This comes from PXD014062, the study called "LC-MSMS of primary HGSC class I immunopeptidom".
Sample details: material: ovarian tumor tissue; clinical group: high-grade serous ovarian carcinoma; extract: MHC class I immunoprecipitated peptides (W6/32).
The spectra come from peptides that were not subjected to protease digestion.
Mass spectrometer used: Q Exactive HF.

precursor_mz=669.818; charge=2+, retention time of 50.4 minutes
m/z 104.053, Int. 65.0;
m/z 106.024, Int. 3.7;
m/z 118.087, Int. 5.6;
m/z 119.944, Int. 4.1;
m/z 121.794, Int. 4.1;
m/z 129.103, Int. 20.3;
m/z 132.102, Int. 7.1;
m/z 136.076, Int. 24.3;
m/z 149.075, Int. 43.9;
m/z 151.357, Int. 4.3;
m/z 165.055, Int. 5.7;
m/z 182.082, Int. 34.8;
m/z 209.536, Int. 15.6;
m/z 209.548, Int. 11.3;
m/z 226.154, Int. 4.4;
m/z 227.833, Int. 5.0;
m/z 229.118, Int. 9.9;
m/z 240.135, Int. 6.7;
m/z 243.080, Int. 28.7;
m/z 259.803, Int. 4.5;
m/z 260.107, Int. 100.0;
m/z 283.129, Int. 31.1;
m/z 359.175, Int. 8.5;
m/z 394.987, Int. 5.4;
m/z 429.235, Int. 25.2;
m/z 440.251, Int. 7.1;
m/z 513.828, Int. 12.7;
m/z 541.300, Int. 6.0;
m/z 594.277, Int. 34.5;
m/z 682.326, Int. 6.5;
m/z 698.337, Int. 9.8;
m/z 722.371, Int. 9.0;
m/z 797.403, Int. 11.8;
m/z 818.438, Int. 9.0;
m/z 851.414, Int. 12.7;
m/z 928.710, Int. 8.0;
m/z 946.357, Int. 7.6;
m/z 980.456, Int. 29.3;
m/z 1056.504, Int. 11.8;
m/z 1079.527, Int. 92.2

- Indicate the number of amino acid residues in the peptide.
  Length: 11 residues.

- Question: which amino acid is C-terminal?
  Tyrosine, i.e. Y.

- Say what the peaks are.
  104.053 = M immonium, 136.076 = Y immonium, 182.082 = y1, 226.154 = int KP, 229.118 = int VE, 243.080 = b2-NH3, 260.107 = b2, 283.129 = y2, 359.175 = b3, 440.251 = int KPDV, 594.277 = y5, 722.371 = y6, 851.414 = y7, 980.456 = y8, 1056.504 = b9, 1079.527 = y9

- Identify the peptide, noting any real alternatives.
  1) MQVEEKPDVTY, confident

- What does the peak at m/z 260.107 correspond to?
  That's b2 at m/z 260.107, in other words the first 2 residues (MQ), charge 1+.

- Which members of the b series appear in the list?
  b2, b3 and b9.

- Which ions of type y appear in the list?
  y1, y2, y5, y6, y7, y8 and y9.

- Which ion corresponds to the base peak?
  The peak at m/z 260.107 is b2: the first 2 residues (MQ), charge 1+.